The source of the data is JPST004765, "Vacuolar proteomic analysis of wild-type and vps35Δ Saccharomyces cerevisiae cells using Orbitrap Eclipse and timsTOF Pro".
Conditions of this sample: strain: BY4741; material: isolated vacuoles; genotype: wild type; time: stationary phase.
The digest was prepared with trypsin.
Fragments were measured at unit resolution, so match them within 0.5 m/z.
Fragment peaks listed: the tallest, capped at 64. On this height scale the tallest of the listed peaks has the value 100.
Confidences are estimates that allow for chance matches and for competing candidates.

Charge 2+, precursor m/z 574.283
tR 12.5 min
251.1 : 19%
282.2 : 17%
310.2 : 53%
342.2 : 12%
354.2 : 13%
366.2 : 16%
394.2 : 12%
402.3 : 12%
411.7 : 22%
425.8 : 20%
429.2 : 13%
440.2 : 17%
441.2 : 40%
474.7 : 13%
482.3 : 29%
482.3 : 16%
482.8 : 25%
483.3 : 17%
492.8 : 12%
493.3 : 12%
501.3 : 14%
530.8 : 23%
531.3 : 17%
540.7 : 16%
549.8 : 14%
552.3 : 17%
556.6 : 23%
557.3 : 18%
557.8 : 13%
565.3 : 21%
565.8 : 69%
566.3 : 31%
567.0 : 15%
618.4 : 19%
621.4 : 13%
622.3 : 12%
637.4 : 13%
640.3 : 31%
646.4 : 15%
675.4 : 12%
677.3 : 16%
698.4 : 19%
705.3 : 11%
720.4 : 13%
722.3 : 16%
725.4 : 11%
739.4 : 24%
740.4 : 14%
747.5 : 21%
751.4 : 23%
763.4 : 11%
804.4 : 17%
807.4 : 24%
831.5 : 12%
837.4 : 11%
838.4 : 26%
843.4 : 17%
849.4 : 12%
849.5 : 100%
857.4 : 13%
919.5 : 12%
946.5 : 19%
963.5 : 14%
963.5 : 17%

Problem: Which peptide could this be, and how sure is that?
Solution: SPNPDEVVKY
Match probability: 99%

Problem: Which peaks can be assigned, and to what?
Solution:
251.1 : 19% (n/a)
282.2 : 17% (b3-NH3)
310.2 : 53% (y2)
342.2 : 12% (n/a)
354.2 : 13% (n/a)
366.2 : 16% (n/a)
394.2 : 12% (n/a)
402.3 : 12% (n/a)
411.7 : 22% (n/a)
425.8 : 20% (n/a)
429.2 : 13% (n/a)
440.2 : 17% (n/a)
441.2 : 40% (n/a)
474.7 : 13% (n/a)
482.3 : 29% (y8(2+))
482.3 : 16% (n/a)
482.8 : 25% (n/a)
483.3 : 17% (n/a)
492.8 : 12% (n/a)
493.3 : 12% (n/a)
501.3 : 14% (n/a)
530.8 : 23% (y9(2+))
531.3 : 17% (n/a)
540.7 : 16% (n/a)
549.8 : 14% (n/a)
552.3 : 17% (n/a)
556.6 : 23% (n/a)
557.3 : 18% (n/a)
557.8 : 13% (n/a)
565.3 : 21% (p-H2O(2+))
565.8 : 69% (n/a)
566.3 : 31% (n/a)
567.0 : 15% (n/a)
618.4 : 19% (n/a)
621.4 : 13% (n/a)
622.3 : 12% (n/a)
637.4 : 13% (y5)
640.3 : 31% (b6)
646.4 : 15% (n/a)
675.4 : 12% (n/a)
677.3 : 16% (n/a)
698.4 : 19% (n/a)
705.3 : 11% (n/a)
720.4 : 13% (n/a)
722.3 : 16% (b7-NH3)
725.4 : 11% (n/a)
739.4 : 24% (b7)
740.4 : 14% (b7+i)
747.5 : 21% (n/a)
751.4 : 23% (n/a)
763.4 : 11% (n/a)
804.4 : 17% (n/a)
807.4 : 24% (n/a)
831.5 : 12% (y7-H2O)
837.4 : 11% (n/a)
838.4 : 26% (b8)
843.4 : 17% (n/a)
849.4 : 12% (n/a)
849.5 : 100% (y7)
857.4 : 13% (n/a)
919.5 : 12% (n/a)
946.5 : 19% (y8-NH3)
963.5 : 14% (n/a)
963.5 : 17% (y8)

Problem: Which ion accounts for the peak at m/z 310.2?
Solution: The ion y2 accounts for m/z 310.2: the last 2 residues (KY), charge 1+.